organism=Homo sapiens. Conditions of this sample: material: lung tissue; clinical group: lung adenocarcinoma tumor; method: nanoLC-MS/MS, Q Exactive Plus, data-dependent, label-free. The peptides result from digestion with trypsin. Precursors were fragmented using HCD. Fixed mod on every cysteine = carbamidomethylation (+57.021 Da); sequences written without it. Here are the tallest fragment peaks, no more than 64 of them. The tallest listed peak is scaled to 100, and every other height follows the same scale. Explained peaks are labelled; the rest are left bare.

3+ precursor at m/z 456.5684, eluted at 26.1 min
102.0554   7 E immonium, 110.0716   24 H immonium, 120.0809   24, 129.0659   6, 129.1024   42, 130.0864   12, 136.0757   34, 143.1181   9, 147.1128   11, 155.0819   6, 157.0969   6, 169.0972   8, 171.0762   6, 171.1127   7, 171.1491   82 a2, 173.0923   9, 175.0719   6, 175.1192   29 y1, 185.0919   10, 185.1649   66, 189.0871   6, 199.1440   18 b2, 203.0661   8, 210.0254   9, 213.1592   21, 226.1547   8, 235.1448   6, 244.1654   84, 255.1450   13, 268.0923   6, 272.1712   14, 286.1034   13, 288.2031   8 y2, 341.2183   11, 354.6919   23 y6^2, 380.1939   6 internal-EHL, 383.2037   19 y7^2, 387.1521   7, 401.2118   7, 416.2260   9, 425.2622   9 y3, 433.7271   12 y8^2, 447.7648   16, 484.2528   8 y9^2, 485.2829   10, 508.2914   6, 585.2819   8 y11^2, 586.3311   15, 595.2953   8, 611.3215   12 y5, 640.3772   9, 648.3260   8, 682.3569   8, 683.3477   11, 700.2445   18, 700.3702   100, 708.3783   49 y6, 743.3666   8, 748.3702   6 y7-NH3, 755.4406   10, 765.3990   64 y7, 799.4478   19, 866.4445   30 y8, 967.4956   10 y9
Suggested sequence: VVN[+0.9840]STTGPGEHLR (high, 99%)
Error: -0.5 ppm
Species: Homo sapiens
Neutral mass: 1366.683 Da